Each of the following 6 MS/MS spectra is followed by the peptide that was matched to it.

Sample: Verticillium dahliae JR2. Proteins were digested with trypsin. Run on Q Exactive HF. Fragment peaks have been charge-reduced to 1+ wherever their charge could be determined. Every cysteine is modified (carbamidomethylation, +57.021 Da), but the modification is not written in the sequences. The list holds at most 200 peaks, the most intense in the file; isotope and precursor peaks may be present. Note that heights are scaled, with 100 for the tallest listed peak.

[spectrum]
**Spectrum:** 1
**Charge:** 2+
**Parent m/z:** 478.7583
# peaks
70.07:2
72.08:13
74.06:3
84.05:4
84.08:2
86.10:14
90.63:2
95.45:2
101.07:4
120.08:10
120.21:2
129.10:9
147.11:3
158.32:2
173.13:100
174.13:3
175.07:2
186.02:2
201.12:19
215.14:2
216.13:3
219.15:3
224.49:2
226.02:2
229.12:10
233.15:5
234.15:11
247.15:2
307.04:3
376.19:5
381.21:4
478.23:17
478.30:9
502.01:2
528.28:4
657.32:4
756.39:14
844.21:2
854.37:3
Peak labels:
- 147.11: y1 +K
- 234.15: y2 +S
- 381.21: y3 +F
- 528.28: y4 +F
- 657.32: y5 +E
- 756.39: y6 +V
- 201.12: b2 +TV
- 129.10: y1-H2O
- 216.13: y2-H2O
- 74.06: a1
- 173.13: a2
- 229.12: internal VE
- 376.19: internal VEF
- 72.08: immonium V
- 84.05: immonium E-H2O
- 84.08: immonium K-NH3
- 120.08: immonium F
- 174.13: a2 13C
Sequences that fit: {"TVVEFFSK": 0.99}
PTMs: none
Formula: C46H69N9O13
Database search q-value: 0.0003

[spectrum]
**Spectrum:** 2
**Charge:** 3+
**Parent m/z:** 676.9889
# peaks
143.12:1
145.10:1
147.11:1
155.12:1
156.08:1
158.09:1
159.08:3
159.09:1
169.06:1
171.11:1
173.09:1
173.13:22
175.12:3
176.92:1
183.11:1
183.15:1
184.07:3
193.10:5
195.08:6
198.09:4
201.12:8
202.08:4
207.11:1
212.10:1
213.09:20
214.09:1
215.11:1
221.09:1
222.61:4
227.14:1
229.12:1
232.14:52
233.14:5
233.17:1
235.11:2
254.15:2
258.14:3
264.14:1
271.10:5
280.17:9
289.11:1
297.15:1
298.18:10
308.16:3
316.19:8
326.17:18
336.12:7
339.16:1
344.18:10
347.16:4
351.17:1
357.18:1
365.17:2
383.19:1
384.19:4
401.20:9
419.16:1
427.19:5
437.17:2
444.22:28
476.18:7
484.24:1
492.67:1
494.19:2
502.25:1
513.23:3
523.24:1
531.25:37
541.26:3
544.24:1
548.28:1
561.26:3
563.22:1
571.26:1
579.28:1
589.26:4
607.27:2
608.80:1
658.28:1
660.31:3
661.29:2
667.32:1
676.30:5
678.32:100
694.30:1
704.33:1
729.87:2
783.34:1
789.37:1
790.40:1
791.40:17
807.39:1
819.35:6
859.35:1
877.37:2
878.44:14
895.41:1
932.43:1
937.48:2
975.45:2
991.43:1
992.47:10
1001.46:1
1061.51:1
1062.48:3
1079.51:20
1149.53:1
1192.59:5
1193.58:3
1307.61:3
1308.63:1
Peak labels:
- 175.12: y1 +R
- 232.14: y2 +G
- 347.16: y3 +D
- 444.22: y4 +P
- 222.61: y4(2+)
- 531.25: y5 +S
- 791.40: y7 +IF
- 878.44: y8 +S
- 992.47: y9 +N
- 1079.51: y10 +S
- 1192.59: y11 +L
- 1307.61: y12 +D
- 344.18: b3 +[Acetyl]-TSI
- 401.20: b4 +G
- 502.25: b5 +T
- 158.09: y1-NH3
- 215.11: y2-NH3
- 427.19: y4-NH3
- 660.31: y6-H2O
- 661.29: y6-NH3
- 975.45: y9-NH3
- 1061.51: y10-H2O
- 1062.48: y10-NH3
- 213.09: b2-H2O
- 326.17: b3-H2O
- 383.19: b4-H2O
- 484.24: b5-H2O
- 541.26: b6-H2O
- 704.33: b7-H2O
- 819.35: b8-H2O
- 932.43: b9-H2O
- 316.19: a3
- 143.12: internal IG-CO
- 159.08: internal GT
- 171.11: internal IG
- 173.13: internal SI-CO
- 183.11: internal SI-H2O
- 184.07: internal SN-H2O
- 193.10: internal GY-CO
- 201.12: internal SI
- 202.08: internal SN
- 207.11: internal FS-CO
- 221.09: internal GY
- 229.12: internal DL
- 235.11: internal FS
- 258.14: internal SIG
- 271.10: internal SNS-H2O
- 289.11: internal SNS
- 336.12: internal GYD
- 437.17: internal TGYD
- 214.09: b2-H2O 13C
- 233.14: y2 13C
Sequences that fit: {"[Acetyl]-TSIGTGYDLSNSIFSPDGR": 0.99}
PTMs: acetylation on the N-terminus
Formula: C87H133N23O33
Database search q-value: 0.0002

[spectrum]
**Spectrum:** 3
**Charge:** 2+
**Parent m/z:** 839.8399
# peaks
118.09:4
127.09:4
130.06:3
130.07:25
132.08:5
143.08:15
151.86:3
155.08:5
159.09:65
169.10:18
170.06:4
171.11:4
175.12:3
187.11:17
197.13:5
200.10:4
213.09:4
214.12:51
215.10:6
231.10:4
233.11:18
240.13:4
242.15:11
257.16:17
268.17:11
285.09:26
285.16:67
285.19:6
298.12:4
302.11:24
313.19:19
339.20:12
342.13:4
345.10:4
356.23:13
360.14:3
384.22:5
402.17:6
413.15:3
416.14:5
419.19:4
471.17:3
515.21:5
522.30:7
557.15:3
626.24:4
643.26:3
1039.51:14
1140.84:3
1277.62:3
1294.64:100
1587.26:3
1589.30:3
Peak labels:
- 118.09: y1 +V
- 233.11: y2 +D
- 419.19: y3 +W
- 215.10: b2 +VD
- 515.21: b5 +DNA
- 643.26: b6 +Q
- 626.24: b6-NH3
- 187.11: a2
- 159.09: immonium W
Sequences that fit: {"VDDNAQEEETEWDV": 0.90}
PTMs: none
Formula: C69H99N17O32
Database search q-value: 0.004

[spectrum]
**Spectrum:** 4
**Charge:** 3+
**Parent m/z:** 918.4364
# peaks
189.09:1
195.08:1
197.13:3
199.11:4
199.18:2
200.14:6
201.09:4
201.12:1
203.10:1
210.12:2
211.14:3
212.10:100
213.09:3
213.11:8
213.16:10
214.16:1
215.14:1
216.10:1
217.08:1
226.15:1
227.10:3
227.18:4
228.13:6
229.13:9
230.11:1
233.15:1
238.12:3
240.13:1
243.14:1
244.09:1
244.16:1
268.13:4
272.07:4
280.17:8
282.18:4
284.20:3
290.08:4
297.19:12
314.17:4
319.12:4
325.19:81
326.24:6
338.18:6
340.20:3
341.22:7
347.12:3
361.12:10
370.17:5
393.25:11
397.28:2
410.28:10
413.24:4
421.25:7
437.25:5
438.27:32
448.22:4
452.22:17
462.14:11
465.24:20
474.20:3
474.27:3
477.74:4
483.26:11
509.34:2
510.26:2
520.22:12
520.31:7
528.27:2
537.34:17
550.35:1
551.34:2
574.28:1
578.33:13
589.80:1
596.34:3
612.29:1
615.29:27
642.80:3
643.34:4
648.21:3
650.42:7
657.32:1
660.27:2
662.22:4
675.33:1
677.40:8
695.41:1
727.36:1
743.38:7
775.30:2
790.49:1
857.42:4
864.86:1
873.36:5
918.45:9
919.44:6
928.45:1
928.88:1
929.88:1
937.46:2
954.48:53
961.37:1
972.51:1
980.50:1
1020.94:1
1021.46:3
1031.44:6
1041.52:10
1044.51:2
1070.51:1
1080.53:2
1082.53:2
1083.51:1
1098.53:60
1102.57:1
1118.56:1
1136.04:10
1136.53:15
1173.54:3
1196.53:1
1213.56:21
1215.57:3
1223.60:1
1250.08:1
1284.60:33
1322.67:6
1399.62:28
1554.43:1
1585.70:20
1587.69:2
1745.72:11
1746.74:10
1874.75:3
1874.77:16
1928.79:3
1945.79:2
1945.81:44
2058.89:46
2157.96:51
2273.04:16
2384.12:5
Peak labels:
- 338.18: y2 +YR
- 452.22: y3 +N
- 615.29: y4 +Y
- 743.38: y5 +K
- 857.42: y6 +N
- 954.48: y7 +P
- 477.74: y7(2+)
- 1041.52: y8 +S
- 1098.53: y9 +G
- 1213.56: y10 +D
- 1284.60: y11 +A
- 642.80: y11(2+)
- 1399.62: y12 +D
- 1585.70: y13 +W
- 1745.72: y14 +C
- 873.36: y14(2+)
- 1874.77: y15 +E
- 1945.81: y16 +A
- 2058.89: y17 +L
- 2157.96: y18 +V
- 1136.04: y19(2+) +L
- 2384.12: y20 +I
- 370.17: b4
- 483.26: b5 +I
- 596.34: b6 +L
- 695.41: b7 +V
- 937.46: y7-NH3
- 1080.53: y9-H2O
- 1196.53: y10-NH3
- 864.86: y14-NH3(2+)
- 928.88: y15-H2O(2+)
- 1928.79: y16-NH3
- 1020.94: y17-H2O(2+)
- 238.12: b3-H2O
- 465.24: b5-H2O
- 578.33: b6-H2O
- 677.40: b7-H2O
- 790.49: b8-H2O
- 228.13: a3
- 199.11: internal TP
- 199.18: internal IL-CO
- 201.09: internal AE
- 212.10: internal PN
- 213.16: internal LV
- 227.18: internal IL
- 272.07: internal EC-H2O
- 284.20: internal VLA
- 290.08: internal EC
- 314.17: internal LAE
- 319.12: internal CW-CO
- 325.19: internal PNI
- 326.24: internal ILV
- 340.20: internal PNK
- 341.22: internal NIL
- 347.12: internal CW
- 361.12: internal AEC
- 397.28: internal LVLA
- 413.24: internal VLAE
- 462.14: internal CWD
- 474.20: internal LAEC
- 537.34: internal PNILV
- 650.42: internal PNILVL
- 213.11: internal PN 13C
Sequences that fit: {"GTPNILVLAECWDADGSPNKYNYR": 0.99}
PTMs: only the fixed ones
Formula: C121H181N33O39S
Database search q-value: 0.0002

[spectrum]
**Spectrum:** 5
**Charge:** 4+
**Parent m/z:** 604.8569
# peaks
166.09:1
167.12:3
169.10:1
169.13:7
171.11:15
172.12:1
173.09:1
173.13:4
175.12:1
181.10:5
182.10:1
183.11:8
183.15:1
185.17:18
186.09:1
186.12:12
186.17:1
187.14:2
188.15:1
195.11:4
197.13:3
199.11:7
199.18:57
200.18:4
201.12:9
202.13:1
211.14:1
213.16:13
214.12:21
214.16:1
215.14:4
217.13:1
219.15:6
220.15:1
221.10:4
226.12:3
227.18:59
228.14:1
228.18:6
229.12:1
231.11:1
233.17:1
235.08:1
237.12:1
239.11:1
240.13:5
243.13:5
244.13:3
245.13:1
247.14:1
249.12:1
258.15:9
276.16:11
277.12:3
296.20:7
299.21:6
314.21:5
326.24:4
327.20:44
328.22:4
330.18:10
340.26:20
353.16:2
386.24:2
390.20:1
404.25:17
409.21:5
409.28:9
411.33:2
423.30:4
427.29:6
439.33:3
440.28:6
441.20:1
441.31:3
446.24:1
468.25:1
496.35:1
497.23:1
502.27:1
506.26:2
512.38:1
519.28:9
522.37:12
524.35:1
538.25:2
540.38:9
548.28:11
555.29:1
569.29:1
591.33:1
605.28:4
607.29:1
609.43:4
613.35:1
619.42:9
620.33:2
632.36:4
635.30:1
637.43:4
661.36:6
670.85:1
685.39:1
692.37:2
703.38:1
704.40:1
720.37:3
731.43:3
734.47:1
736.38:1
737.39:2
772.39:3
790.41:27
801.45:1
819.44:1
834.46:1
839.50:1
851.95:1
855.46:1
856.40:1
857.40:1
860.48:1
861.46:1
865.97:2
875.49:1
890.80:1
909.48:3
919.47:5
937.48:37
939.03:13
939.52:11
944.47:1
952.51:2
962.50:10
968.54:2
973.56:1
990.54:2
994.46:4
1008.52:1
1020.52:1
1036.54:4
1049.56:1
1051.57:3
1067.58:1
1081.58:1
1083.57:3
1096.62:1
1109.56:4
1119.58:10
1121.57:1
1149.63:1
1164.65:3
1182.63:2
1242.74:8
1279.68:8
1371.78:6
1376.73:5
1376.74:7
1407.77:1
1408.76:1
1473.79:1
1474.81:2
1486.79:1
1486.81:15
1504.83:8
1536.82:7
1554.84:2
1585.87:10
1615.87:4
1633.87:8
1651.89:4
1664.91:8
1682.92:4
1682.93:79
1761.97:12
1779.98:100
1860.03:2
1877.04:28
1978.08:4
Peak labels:
- 276.16: y2 +EK
- 404.25: y3 +K
- 519.28: y4 +D
- 632.36: y5 +L
- 731.43: y6 +V
- 973.56: y8 +IE
- 1242.74: y10 +IR
- 1371.78: y11 +E
- 1486.81: y12 +D
- 1585.87: y13 +V
- 1682.93: y14 +P
- 1779.98: y15 +P
- 1877.04: y16 +P
- 939.03: y16(2+)
- 1978.08: y17 +T
- 227.18: b2 +IL
- 340.26: b3 +L
- 439.33: b4 +V
- 540.38: b5 +T
- 637.43: b6 +P
- 258.15: y2-H2O
- 386.24: y3-H2O
- 1664.91: y14-H2O
- 1761.97: y15-H2O
- 522.37: b5-H2O
- 619.42: b6-H2O
- 199.18: a2
- 411.33: a4
- 512.38: a5
- 609.43: a6
- 167.12: internal PP-CO
- 169.13: internal PV-CO
- 171.11: internal TP-CO
- 173.13: internal VT-CO
- 181.10: internal TP-H2O
- 183.11: internal VT-H2O
- 185.17: internal LV-CO
- 195.11: internal PP
- 197.13: internal PV
- 199.11: internal TP
- 201.12: internal VT
- 213.16: internal LV
- 215.14: internal EI-CO
- 229.12: internal EV
- 243.13: internal EI
- 244.13: internal DK
- 296.20: internal LVT-H2O
- 314.21: internal LVT
- 326.24: internal LLV
- 409.21: internal PPVD
- 427.29: internal LLVT
- 506.26: internal PPPVD
- 538.25: internal PPVDE
- 635.30: internal PPPVDE
- 172.12: internal TP-CO 13C
- 182.10: internal TP-H2O 13C
- 186.17: internal LV-CO 13C
- 200.18: a2 13C
- 202.13: internal VT 13C
- 214.16: internal LV 13C
- 228.18: b2 13C
- 245.13: internal DK 13C
Sequences that fit: {"ILLVTPPPVDEIRIEVLDKEK": 0.99}
PTMs: none
Formula: C111H190N26O33
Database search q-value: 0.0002

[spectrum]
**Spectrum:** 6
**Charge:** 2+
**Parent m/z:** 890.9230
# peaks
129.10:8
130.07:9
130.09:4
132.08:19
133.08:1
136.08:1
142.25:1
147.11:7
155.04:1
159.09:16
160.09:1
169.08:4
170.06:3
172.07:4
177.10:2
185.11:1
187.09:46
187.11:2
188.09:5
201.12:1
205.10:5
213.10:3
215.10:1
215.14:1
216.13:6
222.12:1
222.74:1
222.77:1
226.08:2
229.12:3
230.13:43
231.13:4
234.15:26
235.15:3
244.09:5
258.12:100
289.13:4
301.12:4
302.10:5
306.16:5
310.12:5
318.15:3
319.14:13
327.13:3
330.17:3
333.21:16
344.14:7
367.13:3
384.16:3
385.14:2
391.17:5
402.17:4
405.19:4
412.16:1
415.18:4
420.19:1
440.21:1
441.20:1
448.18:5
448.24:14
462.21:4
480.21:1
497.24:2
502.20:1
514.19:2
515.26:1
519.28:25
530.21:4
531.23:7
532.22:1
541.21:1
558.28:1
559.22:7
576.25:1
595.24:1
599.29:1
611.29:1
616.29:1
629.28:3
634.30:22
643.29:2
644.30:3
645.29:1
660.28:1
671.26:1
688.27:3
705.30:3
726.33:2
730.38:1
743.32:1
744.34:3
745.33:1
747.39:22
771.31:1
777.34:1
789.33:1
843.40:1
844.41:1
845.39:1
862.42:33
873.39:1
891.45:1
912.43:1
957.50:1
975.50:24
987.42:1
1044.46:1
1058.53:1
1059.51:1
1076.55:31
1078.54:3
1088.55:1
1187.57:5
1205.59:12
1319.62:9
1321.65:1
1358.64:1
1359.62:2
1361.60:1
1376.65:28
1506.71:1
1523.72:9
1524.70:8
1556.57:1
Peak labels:
- 147.11: y1 +K
- 234.15: y2 +S
- 333.21: y3 +V
- 448.24: y4 +D
- 519.28: y5 +A
- 634.30: y6 +D
- 747.39: y7 +L
- 862.42: y8 +D
- 975.50: y9 +L
- 1076.55: y10 +T
- 1205.59: y11 +E
- 1376.65: y13 +GN
- 1523.72: y14 +F
- 258.12: b2 +AW
- 405.19: b3 +F
- 462.21: b4 +G
- 576.25: b5 +N
- 705.30: b6 +E
- 129.10: y1-H2O
- 130.09: y1-NH3
- 216.13: y2-H2O
- 616.29: y6-H2O
- 844.41: y8-H2O
- 845.39: y8-NH3
- 957.50: y9-H2O
- 1058.53: y10-H2O
- 1187.57: y11-H2O
- 1358.64: y13-H2O
- 1359.62: y13-NH3
- 1506.71: y14-NH3
- 559.22: b5-NH3
- 688.27: b6-NH3
- 789.33: b7-NH3
- 230.13: a2
- 172.07: internal GN
- 177.10: internal FG-CO
- 187.11: internal VS
- 201.12: internal LD-CO
- 205.10: internal FG
- 215.10: internal DV
- 215.14: internal TL
- 226.08: internal NE-H2O
- 229.12: internal LD
- 244.09: internal NE
- 301.12: internal GNE
- 302.10: internal DAD
- 319.14: internal FGN
- 330.17: internal TLD
- 344.14: internal DLD
- 391.17: internal WFG
- 402.17: internal GNET
- 415.18: internal DLDA
- 448.18: internal FGNE
- 159.09: immonium W
- 160.09: immonium W 13C
- 231.13: a2 13C
- 235.15: y2 13C
Sequences that fit: {"AWFGNETLDLDADVSK": 0.99}
PTMs: none
Formula: C79H117N19O28
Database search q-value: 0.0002